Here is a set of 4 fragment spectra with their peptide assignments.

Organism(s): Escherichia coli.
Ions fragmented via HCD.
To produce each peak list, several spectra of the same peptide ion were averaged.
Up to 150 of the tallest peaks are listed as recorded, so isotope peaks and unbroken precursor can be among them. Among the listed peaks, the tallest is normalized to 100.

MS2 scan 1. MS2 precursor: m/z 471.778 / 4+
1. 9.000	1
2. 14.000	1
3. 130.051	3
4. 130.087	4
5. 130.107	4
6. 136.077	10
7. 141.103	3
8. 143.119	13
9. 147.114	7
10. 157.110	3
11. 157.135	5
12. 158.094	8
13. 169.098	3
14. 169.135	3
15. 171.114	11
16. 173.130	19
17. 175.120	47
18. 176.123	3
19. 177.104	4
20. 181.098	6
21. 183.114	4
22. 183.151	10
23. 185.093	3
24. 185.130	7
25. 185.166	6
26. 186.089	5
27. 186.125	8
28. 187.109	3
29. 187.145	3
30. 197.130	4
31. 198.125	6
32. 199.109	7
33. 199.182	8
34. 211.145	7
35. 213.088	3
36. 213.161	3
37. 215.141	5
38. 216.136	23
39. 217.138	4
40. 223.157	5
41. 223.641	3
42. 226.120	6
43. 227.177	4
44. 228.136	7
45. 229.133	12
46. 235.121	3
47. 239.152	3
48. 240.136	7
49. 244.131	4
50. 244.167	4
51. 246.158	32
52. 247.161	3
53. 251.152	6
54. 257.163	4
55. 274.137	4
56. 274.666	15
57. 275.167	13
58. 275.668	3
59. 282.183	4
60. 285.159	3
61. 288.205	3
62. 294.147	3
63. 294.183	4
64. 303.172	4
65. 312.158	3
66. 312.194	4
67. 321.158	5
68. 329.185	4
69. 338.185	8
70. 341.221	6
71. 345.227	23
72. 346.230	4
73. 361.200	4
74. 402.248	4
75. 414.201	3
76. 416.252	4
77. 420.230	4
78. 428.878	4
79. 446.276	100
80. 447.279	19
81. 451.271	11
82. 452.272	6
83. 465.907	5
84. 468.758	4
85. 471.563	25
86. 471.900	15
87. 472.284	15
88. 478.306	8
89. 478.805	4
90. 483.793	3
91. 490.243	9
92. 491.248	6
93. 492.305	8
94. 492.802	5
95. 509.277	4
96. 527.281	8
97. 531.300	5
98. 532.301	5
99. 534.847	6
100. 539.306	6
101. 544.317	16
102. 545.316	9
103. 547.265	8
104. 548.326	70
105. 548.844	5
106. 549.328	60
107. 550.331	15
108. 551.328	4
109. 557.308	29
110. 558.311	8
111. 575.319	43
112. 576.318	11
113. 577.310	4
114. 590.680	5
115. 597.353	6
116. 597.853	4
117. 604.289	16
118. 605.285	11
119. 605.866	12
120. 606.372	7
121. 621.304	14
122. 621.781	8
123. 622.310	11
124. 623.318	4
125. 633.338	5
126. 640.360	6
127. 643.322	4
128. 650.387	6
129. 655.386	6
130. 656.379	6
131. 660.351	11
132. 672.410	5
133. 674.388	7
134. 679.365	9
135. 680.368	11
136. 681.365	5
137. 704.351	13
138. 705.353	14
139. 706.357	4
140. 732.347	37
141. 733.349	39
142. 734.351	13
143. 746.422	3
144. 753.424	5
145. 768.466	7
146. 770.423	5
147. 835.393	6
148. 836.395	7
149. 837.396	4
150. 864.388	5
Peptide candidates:
#1 SKSLQKPTILNVETVAR: 99%
Mods: none
Order not fixed by the main ion series: S1-K2, P7-I9
Annotation:
  143.119 internal VA-CO
  157.110 y1-H2O
  158.094 y1-NH3
  171.114 internal VA
  175.120 y1
  176.123 y1 isotope
  187.145 internal TI-CO
  197.130 internal TI-H2O
  198.125 b2-H2O
  199.109 b2-NH3
  199.182 internal IL-CO
  215.141 internal TI
  216.136 b2
  217.138 b2 isotope
  223.641 y4^2+
  227.177 internal IL
  228.136 internal LN
  229.133 y2-NH3
  246.158 y2
  247.161 y2 isotope
  257.163 internal QK
  285.159 b3-H2O
  294.183 internal PTI-H2O
  303.172 b3
  312.194 internal PTI
  329.185 y6-NH3^2+
  341.221 internal ILN
  345.227 y3
  346.230 y3 isotope
  416.252 b4
  446.276 y4
  447.279 y4 isotope
  483.793 b9-NH3^2+
  492.305 b9^2+
  492.802 b9^2+ isotope
  527.281 b5-NH3
  544.317 b5
  545.316 b5 isotope
  548.844 b10^2+
  557.308 y5-H2O
  558.311 y5-H2O isotope
  575.319 y5
  576.318 y5 isotope
  597.353 b11-NH3^2+
  597.853 b11-NH3^2+ isotope
  605.866 b11^2+
  606.372 b11^2+ isotope
  656.379 y6-H2O
  672.410 b6
  674.388 y6

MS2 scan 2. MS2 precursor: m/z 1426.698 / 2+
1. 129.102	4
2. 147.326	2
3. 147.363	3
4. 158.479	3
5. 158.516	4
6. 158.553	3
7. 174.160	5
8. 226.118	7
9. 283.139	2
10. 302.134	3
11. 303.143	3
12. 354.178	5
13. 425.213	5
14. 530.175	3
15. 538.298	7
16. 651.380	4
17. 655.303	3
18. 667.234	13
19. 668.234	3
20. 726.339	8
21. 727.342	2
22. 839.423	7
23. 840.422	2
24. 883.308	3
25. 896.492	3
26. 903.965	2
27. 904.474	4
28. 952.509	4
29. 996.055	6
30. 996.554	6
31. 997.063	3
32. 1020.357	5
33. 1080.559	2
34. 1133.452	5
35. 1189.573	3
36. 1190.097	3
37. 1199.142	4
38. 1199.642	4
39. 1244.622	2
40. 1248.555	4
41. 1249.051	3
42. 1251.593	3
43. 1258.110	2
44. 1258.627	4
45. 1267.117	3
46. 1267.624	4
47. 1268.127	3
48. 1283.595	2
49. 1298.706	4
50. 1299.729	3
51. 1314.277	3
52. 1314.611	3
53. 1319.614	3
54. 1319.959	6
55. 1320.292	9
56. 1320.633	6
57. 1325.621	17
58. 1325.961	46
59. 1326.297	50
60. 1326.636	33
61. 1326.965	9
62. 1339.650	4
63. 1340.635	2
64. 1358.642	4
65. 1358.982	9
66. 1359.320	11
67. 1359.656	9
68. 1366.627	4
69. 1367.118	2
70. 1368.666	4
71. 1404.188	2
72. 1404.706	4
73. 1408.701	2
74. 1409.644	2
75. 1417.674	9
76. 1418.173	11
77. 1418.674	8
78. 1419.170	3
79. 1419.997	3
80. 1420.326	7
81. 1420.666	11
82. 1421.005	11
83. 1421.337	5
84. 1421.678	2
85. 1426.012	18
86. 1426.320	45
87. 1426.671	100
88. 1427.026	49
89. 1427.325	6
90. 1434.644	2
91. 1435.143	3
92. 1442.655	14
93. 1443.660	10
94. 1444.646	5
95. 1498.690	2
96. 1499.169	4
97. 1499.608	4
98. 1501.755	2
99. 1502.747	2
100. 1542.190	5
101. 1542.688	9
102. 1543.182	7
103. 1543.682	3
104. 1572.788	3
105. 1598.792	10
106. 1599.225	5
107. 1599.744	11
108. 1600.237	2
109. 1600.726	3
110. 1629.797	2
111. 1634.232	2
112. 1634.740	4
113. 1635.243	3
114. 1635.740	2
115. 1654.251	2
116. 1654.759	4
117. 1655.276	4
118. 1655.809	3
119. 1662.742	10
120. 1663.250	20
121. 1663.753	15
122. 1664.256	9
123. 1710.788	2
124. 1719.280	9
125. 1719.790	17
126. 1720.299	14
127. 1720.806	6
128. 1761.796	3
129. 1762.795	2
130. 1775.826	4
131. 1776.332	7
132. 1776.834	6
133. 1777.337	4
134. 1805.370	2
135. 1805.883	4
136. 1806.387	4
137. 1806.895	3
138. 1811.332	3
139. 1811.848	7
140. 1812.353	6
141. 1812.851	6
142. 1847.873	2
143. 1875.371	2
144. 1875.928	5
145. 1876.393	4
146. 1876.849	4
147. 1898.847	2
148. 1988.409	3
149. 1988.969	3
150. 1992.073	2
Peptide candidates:
#1 SDVPQGAAILGAISGAHHVHQMAEHYGV: 90%
Mods: none
Order not fixed by the main ion series: S1-V3, P4-A7, G11-A12, I13-E24, G27-V28
Annotation:
  302.134 b3
  655.303 b7
  726.339 b8
  727.342 b8 isotope
  839.423 b9
  840.422 b9 isotope
  952.509 b10
  1080.559 b12
  1189.573 b24^2+
  1258.110 b25^2+
  1258.627 b25^2+ isotope
  1267.117 y25-H2O^2+
  1267.624 y25-H2O^2+ isotope
  1268.127 y25-H2O^2+ 2nd isotope
  1339.650 b26^2+
  1359.656 b27-NH3^2+
  1417.674 prec-H2O^2+
  1418.173 prec-H2O^2+ isotope
  1418.674 prec-H2O^2+ 2nd isotope
  1419.170 prec-H2O^2+ 3rd isotope
  1498.690 y13-NH3

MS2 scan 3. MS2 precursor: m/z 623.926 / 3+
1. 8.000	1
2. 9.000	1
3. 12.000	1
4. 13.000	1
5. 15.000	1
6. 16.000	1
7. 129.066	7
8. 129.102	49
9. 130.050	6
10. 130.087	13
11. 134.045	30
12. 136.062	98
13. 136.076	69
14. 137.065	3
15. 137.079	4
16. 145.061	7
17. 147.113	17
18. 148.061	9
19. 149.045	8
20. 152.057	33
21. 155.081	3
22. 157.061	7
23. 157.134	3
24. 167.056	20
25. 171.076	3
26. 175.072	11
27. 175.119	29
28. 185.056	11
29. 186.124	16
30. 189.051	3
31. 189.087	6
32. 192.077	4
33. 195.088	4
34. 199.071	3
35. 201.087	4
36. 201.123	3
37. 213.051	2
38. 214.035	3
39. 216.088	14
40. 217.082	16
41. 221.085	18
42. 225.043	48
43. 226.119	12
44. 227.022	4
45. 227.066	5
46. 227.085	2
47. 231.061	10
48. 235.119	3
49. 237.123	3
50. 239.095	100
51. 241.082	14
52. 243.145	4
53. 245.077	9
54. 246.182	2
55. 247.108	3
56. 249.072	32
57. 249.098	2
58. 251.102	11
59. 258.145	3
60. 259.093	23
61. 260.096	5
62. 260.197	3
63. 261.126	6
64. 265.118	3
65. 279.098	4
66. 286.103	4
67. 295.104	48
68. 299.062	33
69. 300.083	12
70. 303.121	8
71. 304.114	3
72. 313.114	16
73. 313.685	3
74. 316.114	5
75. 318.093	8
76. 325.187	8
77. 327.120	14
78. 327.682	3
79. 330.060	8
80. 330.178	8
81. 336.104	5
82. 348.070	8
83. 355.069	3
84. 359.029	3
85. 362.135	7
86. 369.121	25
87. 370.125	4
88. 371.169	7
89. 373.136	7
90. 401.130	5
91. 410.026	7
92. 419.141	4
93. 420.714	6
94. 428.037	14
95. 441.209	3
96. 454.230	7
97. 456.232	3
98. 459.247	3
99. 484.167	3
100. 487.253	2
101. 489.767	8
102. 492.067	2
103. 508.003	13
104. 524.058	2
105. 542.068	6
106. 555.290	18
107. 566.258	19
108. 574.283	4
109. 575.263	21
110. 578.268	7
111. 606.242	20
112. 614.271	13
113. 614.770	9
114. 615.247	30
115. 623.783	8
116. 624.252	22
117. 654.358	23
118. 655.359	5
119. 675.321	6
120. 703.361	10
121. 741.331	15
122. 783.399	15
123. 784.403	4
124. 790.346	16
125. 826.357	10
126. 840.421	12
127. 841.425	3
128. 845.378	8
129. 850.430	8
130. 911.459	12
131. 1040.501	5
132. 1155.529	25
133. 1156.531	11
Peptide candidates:
#1 SGGKPQVEGAEDYTDSDD: 99%
Mods: none
Order not fixed by the main ion series: S1-G2, G3-K4, P5-Q6, Y13-D15
Annotation:
  134.045 y1
  136.076 imm(Y)
  137.079 imm(Y) isotope
  145.061 b2
  231.061 y2-H2O
  243.145 internal GGK
  249.072 y2
  286.103 internal TDS-H2O
  304.114 internal TDS
  316.114 internal AED
  318.093 y3-H2O
  325.187 internal PQV
  327.682 b7^2+
  330.178 b4
  336.104 y3
  373.136 internal GAED
  419.141 internal TDSD
  420.714 b9^2+
  454.230 internal PQVE
  456.232 b10^2+
  555.290 b6
  578.268 b12^2+
  654.358 b7
  655.359 b7 isotope
  783.399 b8
  784.403 b8 isotope
  840.421 b9
  841.425 b9 isotope
  911.459 b10
  1040.501 b11
  1155.529 b12
  1156.531 b12 isotope

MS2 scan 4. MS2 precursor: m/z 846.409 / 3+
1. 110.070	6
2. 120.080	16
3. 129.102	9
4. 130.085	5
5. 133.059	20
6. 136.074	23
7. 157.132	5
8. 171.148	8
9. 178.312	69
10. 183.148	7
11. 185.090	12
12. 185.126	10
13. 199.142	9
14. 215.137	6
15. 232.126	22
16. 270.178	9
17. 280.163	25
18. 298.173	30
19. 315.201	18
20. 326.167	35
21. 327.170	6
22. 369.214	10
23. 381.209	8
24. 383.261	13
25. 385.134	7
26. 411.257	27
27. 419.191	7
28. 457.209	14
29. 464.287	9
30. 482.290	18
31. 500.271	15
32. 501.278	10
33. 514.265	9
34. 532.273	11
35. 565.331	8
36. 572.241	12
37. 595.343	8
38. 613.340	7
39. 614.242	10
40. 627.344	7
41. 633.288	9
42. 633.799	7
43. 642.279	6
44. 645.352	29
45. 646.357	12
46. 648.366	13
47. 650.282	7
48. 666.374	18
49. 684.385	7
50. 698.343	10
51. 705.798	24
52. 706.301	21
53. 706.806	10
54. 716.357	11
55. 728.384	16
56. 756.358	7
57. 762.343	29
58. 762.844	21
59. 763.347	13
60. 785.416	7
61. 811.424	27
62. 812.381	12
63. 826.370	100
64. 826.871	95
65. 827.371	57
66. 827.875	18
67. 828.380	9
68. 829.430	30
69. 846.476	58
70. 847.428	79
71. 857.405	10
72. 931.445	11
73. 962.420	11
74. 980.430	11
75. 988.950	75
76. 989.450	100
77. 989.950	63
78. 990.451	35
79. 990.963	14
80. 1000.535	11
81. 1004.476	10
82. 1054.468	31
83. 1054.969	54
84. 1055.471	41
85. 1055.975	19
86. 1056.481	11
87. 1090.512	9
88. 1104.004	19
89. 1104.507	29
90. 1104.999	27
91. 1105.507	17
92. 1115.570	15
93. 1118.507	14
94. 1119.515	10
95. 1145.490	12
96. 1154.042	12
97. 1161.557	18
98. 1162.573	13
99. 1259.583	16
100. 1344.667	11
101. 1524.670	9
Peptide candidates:
#1 RGQDDAIMEEHQIQPIDMVVVN: 99%
Mods: none
Order not fixed by the main ion series: R1-D4, A6-I7, M8-E10, H11-Q12, P15-I16
Annotation:
  110.070 imm(H)
  133.059 y1
  232.126 y2
  326.167 internal PID
  327.170 internal PID isotope
  457.209 b4
  572.241 b5
  705.798 b12^2+
  706.301 b12^2+ isotope
  706.806 b12^2+ 2nd isotope
  756.358 b7
  762.343 b13^2+
  762.844 b13^2+ isotope
  763.347 b13^2+ 2nd isotope
  826.370 b14^2+
  826.871 b14^2+ isotope
  827.371 b14^2+ 2nd isotope
  827.875 b14^2+ 3rd isotope
  931.445 b16^2+
  980.430 b17-NH3^2+
  988.950 b17^2+
  989.450 b17^2+ isotope
  989.950 b17^2+ 2nd isotope
  990.451 b17^2+ 3rd isotope
  1054.468 b18^2+
  1054.969 b18^2+ isotope
  1055.471 b18^2+ 2nd isotope
  1055.975 b18^2+ 3rd isotope
  1104.004 b19^2+
  1104.507 b19^2+ isotope
  1104.999 b19^2+ 2nd isotope
  1105.507 b19^2+ 3rd isotope
  1145.490 b10